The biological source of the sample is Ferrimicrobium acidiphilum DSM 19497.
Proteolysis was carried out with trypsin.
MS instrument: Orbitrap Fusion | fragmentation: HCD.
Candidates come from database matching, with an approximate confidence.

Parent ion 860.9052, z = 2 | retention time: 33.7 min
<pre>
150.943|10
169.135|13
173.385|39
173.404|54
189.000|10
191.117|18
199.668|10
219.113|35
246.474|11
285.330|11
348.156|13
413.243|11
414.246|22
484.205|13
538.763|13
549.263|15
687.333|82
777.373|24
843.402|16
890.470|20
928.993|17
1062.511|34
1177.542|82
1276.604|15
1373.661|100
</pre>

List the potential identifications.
{"FAEPVDGDLDLASTDR": "99%"}

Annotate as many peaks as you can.
* 1373.661 = y13
* 687.333 = y13++
* 1177.542 = y11
* 219.113 = b2
* 1062.511 = y10
* 777.373 = y7
* 890.470 = y8
* 191.117 = a2
* 1276.604 = y12
* 549.263 = y5
* 484.205 = internal PVDGD
* 348.156 = b3
* 413.243 = internal LDLA